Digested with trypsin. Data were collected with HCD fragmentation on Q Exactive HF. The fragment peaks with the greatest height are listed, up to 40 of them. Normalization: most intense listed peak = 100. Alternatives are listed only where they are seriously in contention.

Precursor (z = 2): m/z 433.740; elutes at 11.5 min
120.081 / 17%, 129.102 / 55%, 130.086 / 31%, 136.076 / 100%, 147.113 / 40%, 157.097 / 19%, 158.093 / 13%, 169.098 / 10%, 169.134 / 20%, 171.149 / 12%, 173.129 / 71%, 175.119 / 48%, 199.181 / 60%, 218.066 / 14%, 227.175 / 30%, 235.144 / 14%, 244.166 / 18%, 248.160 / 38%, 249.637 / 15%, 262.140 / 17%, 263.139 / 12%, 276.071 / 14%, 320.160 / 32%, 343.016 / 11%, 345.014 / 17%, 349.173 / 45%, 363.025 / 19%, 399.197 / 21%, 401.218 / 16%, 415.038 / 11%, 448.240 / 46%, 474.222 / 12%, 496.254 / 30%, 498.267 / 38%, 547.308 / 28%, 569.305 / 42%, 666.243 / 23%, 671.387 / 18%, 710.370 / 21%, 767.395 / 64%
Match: VGYVVSDK (confidence 90%)
Calculated monoisotopic mass: 865.4545 Da | Explained intensity: 46% | Precursor neutral mass: 865.465 Da | Order not fixed by the main ion series: none
Assignments: 129.102: a2 | 130.086: y1-NH3 | 136.076: Y immonium | 147.113: y1 | 157.097: b2 | 235.144: int. YV-CO | 262.140: y2 | 263.139: int. YV | 320.160: b3 | 349.173: y3 | 401.218: b4-H2O | 448.240: y4 | 547.308: y5 | 710.370: y6 | 767.395: y7